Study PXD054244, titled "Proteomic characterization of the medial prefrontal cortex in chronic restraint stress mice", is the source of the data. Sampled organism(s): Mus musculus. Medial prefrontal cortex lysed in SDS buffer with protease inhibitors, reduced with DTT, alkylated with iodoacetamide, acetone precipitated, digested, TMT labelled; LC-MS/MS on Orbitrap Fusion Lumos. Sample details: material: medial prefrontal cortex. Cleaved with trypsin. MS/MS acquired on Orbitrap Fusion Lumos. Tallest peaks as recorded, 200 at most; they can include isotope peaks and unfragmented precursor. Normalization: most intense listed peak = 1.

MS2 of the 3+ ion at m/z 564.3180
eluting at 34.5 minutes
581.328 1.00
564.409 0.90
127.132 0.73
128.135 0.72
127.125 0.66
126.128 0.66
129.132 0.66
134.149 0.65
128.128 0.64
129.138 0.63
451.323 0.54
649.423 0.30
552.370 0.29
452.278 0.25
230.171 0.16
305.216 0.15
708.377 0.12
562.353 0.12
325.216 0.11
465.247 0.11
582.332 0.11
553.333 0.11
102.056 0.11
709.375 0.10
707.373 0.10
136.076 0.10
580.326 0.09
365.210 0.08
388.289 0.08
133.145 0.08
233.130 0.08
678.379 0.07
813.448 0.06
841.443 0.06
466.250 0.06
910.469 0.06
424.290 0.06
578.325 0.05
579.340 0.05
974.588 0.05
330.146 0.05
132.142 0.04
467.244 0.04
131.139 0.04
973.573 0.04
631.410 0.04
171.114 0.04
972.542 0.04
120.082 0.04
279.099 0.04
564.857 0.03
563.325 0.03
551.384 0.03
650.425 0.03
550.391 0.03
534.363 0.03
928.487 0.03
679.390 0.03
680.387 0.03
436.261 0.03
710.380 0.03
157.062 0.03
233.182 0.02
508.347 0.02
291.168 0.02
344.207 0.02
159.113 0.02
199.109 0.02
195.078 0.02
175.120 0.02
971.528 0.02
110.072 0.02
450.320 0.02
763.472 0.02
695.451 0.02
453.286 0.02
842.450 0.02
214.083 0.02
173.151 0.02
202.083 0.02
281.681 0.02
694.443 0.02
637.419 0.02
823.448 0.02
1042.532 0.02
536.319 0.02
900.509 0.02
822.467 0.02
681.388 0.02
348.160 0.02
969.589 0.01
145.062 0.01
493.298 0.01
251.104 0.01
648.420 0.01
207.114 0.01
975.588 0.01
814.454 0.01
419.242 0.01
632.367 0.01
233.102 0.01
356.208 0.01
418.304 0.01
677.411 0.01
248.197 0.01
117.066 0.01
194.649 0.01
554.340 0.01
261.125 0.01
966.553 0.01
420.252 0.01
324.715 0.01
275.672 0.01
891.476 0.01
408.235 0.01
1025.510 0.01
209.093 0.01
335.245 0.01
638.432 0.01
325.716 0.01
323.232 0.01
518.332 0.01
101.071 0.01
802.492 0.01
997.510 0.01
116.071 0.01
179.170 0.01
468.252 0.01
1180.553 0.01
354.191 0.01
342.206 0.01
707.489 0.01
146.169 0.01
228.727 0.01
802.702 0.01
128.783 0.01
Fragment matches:
y1	451.323
y2	552.370
y3	649.423
y3^2+	325.216
y4	763.472
b1	452.278
b2	581.328
b3	678.379
b4	841.443
b5	928.487
b6	1042.532
y2-H2O	534.363
y3-H2O	631.410
b4-H2O	823.448
b5-H2O	910.469
b6-NH3	1025.510
a1	424.290
a2	553.333
a4	813.448
internal PT-CO	171.114
internal PT	199.109
internal SN	202.083
internal PY-CO	233.130
internal YS	251.104
internal PY	261.125
imm(E)	102.056
imm(F)	120.082
imm(Y)	136.076
intact tag	305.216
reporter	126.128
reporter	127.125
reporter	127.132
reporter	128.128
reporter	128.135
reporter	129.132
reporter	129.138
reporter	131.139
reporter	132.142
reporter	133.145
reporter	134.149
y3^2+ 13C	325.716
b1 13C	453.286
a2 13C	554.340
b2 13C	582.332
y3 13C	650.425
a4 13C	814.454
b4 13C	842.450
Best candidate: [+304.2071]-FEPYSNPTK[+304.2071] 99%
Modified residues: a TMTpro tag on the N-terminus and a TMTpro tag on K9 | Formula: C66[13C]14H121N13[15N]4O22 | Bond coverage: 8 of 8 | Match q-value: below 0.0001 | Source protein: Heterogeneous nuclear ribonucleoprotein M (Hnrnpm, Q9D0E1) | Measured neutral mass: 1689.932 Da